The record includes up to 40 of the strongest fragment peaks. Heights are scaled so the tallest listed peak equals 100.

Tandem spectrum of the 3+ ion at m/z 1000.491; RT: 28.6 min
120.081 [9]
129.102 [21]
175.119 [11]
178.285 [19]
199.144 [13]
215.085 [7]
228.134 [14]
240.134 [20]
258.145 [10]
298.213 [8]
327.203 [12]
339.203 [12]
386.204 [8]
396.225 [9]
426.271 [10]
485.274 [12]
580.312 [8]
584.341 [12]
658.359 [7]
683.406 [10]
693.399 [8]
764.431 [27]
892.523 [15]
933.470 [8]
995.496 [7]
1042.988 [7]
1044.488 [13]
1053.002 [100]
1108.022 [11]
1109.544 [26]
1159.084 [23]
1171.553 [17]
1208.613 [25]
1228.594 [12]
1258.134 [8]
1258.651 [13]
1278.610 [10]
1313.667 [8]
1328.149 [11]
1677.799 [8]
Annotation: 175.12 [y1 +R], 580.31 [y4 +EIY], 693.40 [y5 +I], 764.43 [y6 +A], 892.52 [y7 +K], 1042.99 [y17++], 1171.55 [y19++ +KE], 658.36 [b6], 215.09 [b2-H2O], 120.08 [immonium F]
Suggested sequence: MTLAQLKEAEDEFDEEDIKAIEIYR (90%)
Chemical formula: C131H207N31O47S | Calculated mass: 2998.4481 Da | Explained intensity: 20% | Bond coverage: 7 of 24 | Protein match: Phosducin-like protein 2 (Pdcl2, Q78Y63) | Location: 49-73 | Protein's organism: Mus musculus | Stretches of unproven order: M1-L6, K7-E8, A9-I18, E22-Y24
Probably mixed in: VASVQVVVIPC(cam)GITNALSEEDREALMAK (3+), giving 258.15 [b3], 485.27 [b5], 584.34 [b6], 683.41 [b7]

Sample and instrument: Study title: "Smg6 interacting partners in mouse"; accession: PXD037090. The analysed material came from Mus musculus. The proteins underwent trypsin digestion. The spectra come from LTQ Orbitrap Elite, and fragmentation was by HCD.